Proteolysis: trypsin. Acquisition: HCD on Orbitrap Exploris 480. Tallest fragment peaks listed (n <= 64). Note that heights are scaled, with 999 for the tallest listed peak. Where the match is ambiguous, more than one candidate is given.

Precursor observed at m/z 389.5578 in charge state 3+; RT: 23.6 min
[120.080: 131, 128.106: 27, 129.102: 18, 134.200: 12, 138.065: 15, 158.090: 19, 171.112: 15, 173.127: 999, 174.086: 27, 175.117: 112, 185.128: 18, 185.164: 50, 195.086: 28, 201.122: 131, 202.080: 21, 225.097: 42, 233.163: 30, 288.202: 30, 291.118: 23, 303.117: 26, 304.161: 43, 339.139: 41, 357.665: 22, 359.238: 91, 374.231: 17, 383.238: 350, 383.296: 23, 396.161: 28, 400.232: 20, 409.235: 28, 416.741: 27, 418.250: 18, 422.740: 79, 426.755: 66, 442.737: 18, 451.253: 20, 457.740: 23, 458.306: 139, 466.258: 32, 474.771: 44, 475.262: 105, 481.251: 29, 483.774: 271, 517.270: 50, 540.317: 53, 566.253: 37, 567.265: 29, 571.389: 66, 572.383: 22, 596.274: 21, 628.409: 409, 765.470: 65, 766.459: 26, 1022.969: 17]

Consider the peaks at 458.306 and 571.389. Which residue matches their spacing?
Measured gap 113.083 versus residue mass 113.084: a match to leucine or isoleucine (L/I).

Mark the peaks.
[(158.090, "y1-NH3"), (171.112, "int. GI"), (173.127, "a2"), (174.086, "int. NS-CO"), (175.117, "y1"), (185.128, "int. AI"), (195.086, "int. HG"), (201.122, "b2"), (202.080, "int. NS"), (225.097, "int. SH"), (288.202, "y2"), (339.139, "int. NSH"), (359.238, "y3"), (383.238, "y7²⁺"), (396.161, "int. NSHG"), (426.755, "y8²⁺"), (458.306, "y4"), (474.771, "y9-H2O²⁺"), (475.262, "y9-NH3²⁺"), (483.774, "y9²⁺"), (540.317, "y10²⁺"), (571.389, "y5"), (596.274, "b6"), (628.409, "y6"), (765.470, "y7")]

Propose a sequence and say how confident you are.
1. SLNSHGIVAIR	99%

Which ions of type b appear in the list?
b2 and b6.

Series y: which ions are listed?
y1, y2, y3, y4, y5, y6, y7, y8, y9 and y10.

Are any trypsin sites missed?
No, none.

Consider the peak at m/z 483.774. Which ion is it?
m/z 483.774 = y9²⁺; the last 9 residues (NSHGIVAIR), charge 2+.